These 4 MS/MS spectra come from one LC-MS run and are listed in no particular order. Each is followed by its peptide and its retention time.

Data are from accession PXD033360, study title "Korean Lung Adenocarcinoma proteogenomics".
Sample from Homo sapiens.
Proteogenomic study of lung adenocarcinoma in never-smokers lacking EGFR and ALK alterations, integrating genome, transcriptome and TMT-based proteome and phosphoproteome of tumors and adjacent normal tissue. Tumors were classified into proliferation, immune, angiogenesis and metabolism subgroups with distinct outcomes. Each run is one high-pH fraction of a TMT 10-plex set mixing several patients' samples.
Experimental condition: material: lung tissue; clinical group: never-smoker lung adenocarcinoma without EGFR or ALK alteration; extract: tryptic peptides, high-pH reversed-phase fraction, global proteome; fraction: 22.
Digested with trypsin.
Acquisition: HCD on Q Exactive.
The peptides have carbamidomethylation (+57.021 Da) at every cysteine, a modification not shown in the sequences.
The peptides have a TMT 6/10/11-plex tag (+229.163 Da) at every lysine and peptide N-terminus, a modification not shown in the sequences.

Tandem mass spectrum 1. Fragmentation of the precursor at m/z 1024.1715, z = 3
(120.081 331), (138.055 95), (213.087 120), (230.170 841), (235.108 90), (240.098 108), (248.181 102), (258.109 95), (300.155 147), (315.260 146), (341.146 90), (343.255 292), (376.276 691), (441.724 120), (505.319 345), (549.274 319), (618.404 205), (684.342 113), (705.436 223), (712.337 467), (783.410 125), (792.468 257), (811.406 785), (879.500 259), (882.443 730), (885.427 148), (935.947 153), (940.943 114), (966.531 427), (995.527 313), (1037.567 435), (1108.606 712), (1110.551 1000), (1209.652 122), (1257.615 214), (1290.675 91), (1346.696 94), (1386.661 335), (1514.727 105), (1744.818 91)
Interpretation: LCYVALDFEQEM[Oxidation]AM[Oxidation]AASSSSLEK
Match probability: 0.90
Fragment annotation: 120.081 -> imm. F; 230.170 -> cleaved tag; 300.155 -> internal ALD; 315.260 -> a1; 343.255 -> b1; 376.276 -> y1; 505.319 -> y2; 618.404 -> y3; 705.436 -> y4; 792.468 -> y5; 879.500 -> y6; 966.531 -> y7; 1037.567 -> y8; 1108.606 -> y9; 1744.818 -> b12
RT: 159.6 min

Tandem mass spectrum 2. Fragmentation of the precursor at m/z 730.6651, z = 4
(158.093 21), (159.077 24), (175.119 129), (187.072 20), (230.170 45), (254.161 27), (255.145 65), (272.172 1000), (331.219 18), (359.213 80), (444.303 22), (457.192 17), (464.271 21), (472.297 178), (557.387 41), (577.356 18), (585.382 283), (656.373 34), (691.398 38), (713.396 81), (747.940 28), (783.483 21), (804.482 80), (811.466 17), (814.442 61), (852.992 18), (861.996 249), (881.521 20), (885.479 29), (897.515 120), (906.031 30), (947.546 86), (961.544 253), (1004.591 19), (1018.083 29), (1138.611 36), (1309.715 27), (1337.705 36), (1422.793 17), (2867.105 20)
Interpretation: ELIPTEEALRLLDAQLATGGIVDPR
Match probability: 0.99
Fragment annotation: 158.093 -> y1-NH3; 159.077 -> internal TG; 175.119 -> y1; 187.072 -> internal DA; 230.170 -> cleaved tag; 254.161 -> y2-H2O; 255.145 -> y2-NH3; 272.172 -> y2; 331.219 -> a1; 359.213 -> b1; 444.303 -> a2; 457.192 -> internal PTEE; 472.297 -> b2; 557.387 -> a3; 585.382 -> b3; 656.373 -> y6; 691.398 -> b10++; 713.396 -> y7; 747.940 -> b11++; 783.483 -> b5; 804.482 -> b12++; 814.442 -> y8; 852.992 -> b13-H2O++; 861.996 -> b13++; 885.479 -> y9; 897.515 -> b14++; 961.544 -> b15++; 1018.083 -> b16++
RT: 178.5 min

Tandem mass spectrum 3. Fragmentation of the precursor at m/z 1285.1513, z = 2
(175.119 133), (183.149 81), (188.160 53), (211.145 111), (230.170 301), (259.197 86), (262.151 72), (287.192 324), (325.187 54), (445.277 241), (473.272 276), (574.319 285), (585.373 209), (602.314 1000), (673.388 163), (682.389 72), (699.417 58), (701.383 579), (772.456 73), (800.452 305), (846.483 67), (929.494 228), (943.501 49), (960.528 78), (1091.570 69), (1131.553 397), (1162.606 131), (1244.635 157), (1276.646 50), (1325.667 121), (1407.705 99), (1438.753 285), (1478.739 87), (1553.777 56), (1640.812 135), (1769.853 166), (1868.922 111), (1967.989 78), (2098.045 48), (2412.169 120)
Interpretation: GWEVVESDLYAMNFNPIISR
Match probability: 0.99
Fragment annotation: 175.119 -> y1; 183.149 -> internal PI-CO; 211.145 -> internal PI; 230.170 -> cleaved tag; 259.197 -> a1; 262.151 -> y2; 287.192 -> b1; 325.187 -> internal NPI; 445.277 -> a2; 473.272 -> b2; 574.319 -> a3; 585.373 -> y5; 602.314 -> b3; 673.388 -> a4; 682.389 -> y6-NH3; 699.417 -> y6; 701.383 -> b4; 772.456 -> a5; 800.452 -> b5; 846.483 -> y7; 929.494 -> b6; 943.501 -> y8-NH3; 960.528 -> y8; 1091.570 -> y9; 1131.553 -> b8; 1162.606 -> y10; 1244.635 -> b9; 1276.646 -> precursor-NH3++; 1325.667 -> y11; 1407.705 -> b10; 1438.753 -> y12; 1478.739 -> b11; 1553.777 -> y13; 1640.812 -> y14; 1769.853 -> y15; 1868.922 -> y16; 1967.989 -> y17
RT: 180.4 min

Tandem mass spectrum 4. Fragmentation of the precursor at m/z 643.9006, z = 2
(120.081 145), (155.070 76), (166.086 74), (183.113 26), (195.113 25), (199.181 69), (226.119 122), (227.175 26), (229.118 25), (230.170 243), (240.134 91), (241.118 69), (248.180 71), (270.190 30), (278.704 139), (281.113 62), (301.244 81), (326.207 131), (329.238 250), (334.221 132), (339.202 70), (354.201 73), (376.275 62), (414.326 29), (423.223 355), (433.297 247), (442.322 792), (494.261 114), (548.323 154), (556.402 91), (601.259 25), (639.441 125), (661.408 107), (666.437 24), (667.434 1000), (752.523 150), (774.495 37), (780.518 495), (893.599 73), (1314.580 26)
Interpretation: VLPQLLLDF
Match probability: 0.99
Fragment annotation: 120.081 -> imm. F; 166.086 -> y1; 199.181 -> internal LL-CO; 226.119 -> internal PQ; 227.175 -> internal LL; 229.118 -> internal LD; 230.170 -> cleaved tag; 281.113 -> y2; 301.244 -> a1; 329.238 -> b1; 339.202 -> internal LPQ; 414.326 -> a2; 442.322 -> b2; 639.441 -> a4; 667.434 -> b4; 752.523 -> a5; 780.518 -> b5; 893.599 -> b6
RT: 182.4 min